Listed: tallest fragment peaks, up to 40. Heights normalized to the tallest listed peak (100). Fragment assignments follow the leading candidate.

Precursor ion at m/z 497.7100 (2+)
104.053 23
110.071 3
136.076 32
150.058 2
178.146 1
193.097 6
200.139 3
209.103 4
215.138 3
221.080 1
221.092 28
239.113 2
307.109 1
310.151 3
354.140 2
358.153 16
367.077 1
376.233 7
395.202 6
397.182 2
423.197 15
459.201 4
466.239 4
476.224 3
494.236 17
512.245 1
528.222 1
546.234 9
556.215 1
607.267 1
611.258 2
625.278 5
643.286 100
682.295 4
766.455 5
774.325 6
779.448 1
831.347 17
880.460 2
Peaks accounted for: y1+ +M = 150.058 | y3+ +HA = 358.153 | y4+ +T = 459.201 | y5+ +S = 546.234 | y6+ +P = 643.286 | y8+ +GM = 831.347 | b2+ +YG = 221.092 | b7+ = 774.325 | y5-H2O+ = 528.222 | y6-H2O+ = 625.278 | a2+ = 193.097 | int HA = 209.103 | int TH = 239.113 | int THA = 310.151 | int STHA = 397.182 | int PSTH = 423.197 | int PSTHA = 494.236 | imm M = 104.053 | imm H = 110.071 | imm Y = 136.076
Interpretation: YGMPSTHAM (confident)
Mods: none; Calculated monoisotopic mass: 993.4048 Da; Precursor error: +0.6 ppm; Intensity explained: 86%; Backbone bonds with an ion: 8 of 8; Protein: Sphingosine-1-phosphate phosphatase 2 (SGPP2, Q8IWX5); Taxon: Homo sapiens; Measured neutral mass: 993.405 Da; Order not fixed by the main ion series: none

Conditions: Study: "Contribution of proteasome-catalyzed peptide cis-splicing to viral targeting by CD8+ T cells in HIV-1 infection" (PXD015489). Derived from Homo sapiens. Recorded for this sample: strain: CD4.221 HLA-C*03:03 transfectant; material: B cell line cells; treatment: HIV-1 NL4-3 infection; extract: HLA class I-bound peptides (W6/32 immunoprecipitation). The peptides were measured without protease digestion. Mass spectrometer used: Orbitrap Fusion Lumos.